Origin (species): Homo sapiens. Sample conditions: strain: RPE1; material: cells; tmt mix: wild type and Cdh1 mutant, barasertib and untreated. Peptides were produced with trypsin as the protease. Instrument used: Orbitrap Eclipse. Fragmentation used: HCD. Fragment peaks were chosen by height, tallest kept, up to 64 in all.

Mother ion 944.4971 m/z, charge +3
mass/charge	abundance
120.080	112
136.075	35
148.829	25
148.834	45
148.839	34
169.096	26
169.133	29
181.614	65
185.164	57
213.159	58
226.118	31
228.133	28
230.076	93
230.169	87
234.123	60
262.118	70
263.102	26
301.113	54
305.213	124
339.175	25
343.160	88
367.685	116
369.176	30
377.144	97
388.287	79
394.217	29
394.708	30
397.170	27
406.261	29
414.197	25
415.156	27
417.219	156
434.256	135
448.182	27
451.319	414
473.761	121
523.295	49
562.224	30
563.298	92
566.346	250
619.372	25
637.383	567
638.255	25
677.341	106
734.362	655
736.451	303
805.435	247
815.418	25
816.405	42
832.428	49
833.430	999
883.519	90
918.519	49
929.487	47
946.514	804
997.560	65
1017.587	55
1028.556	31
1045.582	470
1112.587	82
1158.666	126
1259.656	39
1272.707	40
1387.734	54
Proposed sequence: [+304.2071]-EENGVLVLNDANFDNFVADK[+304.2071]
Posterior probability: 0.99
Molecular formula: C113[13C]14H197N27[15N]4O41 | Mass error: +2.1 ppm | Intensity explained: 86% | Backbone bonds with an ion: 18 of 19 | Precursor neutral mass: 2830.469 Da | Stretches of unproven order: A11-N12
Fragment ions: 120.080 (imm. F), 185.164 (int. VL-CO), 213.159 (int. VL), 228.133 (int. LN), 230.076 (int. ND), 234.123 (int. NF-CO), 262.118 (int. NF), 263.102 (int. FD), 301.113 (int. ENG), 305.213 (cleaved tag), 343.160 (int. LND), 377.144 (int. NFD), 406.261 (a1), 414.197 (int. LNDA), 415.156 (int. NDAN), 434.256 (b1), 448.182 (int. DANF), 451.319 (y1), 563.298 (b2), 566.346 (y2), 619.372 (y3-H2O), 637.383 (y3), 677.341 (b3), 734.362 (b4), 736.451 (y4), 805.435 (a5), 815.418 (b5-H2O), 816.405 (b5-NH3), 833.430 (b5), 883.519 (y5), 918.519 (a6), 929.487 (b6-NH3), 946.514 (b6), 997.560 (y6), 1017.587 (a7), 1028.556 (b7-NH3), 1045.582 (b7), 1112.587 (y7), 1158.666 (b8), 1259.656 (y8), 1272.707 (b9), 1387.734 (b10)